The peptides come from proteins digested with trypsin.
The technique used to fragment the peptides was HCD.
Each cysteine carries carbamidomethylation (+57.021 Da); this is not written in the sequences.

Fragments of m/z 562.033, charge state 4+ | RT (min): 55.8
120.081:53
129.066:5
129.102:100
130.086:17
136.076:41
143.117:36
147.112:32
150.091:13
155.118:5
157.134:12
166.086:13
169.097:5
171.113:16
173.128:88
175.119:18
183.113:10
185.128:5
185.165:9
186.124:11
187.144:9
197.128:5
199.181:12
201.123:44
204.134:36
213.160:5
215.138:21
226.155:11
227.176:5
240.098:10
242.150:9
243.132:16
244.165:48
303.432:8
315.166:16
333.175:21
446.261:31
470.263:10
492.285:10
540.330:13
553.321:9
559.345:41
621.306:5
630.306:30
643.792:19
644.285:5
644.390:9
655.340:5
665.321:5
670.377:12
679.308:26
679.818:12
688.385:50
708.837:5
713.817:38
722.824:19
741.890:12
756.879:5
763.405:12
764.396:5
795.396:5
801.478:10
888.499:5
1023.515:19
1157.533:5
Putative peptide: TVDKVSHCSTGGGASLELLEGK
Match probability: 90%
Mods: only the fixed ones | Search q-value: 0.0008 | Precursor neutral mass: 2244.103 Da
Peak annotations:
120.081:53 (?)
129.066:5 (int(GA))
129.102:100 (y1-H2O)
130.086:17 (y1-NH3)
136.076:41 (?)
143.117:36 (?)
147.112:32 (y1)
150.091:13 (?)
155.118:5 (?)
157.134:12 (?)
166.086:13 (?)
169.097:5 (?)
171.113:16 (?)
173.128:88 (a2)
175.119:18 (?)
183.113:10 (b2-H2O)
185.128:5 (?)
185.165:9 (?)
186.124:11 (y2-H2O)
187.144:9 (?)
197.128:5 (?)
199.181:12 (int(LL-CO))
201.123:44 (b2)
204.134:36 (y2)
213.160:5 (?)
215.138:21 (int(LE-CO))
226.155:11 (?)
227.176:5 (int(LL))
240.098:10 (?)
242.150:9 (?)
243.132:16 (int(LE))
244.165:48 (?)
303.432:8 (?)
315.166:16 (y3-H2O)
333.175:21 (y3)
446.261:31 (y4)
470.263:10 (?)
492.285:10 (?)
540.330:13 (?)
553.321:9 (?)
559.345:41 (y5)
621.306:5 (?)
630.306:30 (?)
643.792:19 (b13++)
644.285:5 (?)
644.390:9 (?)
655.340:5 (?)
665.321:5 (?)
670.377:12 (y6-H2O)
679.308:26 (b14++)
679.818:12 (?)
688.385:50 (y6)
708.837:5 (?)
713.817:38 (b15-H2O++)
722.824:19 (b15++)
741.890:12 (?)
756.879:5 (?)
763.405:12 (?)
764.396:5 (?)
795.396:5 (?)
801.478:10 (y7)
888.499:5 (y8)
1023.515:19 (?)
1157.533:5 (?)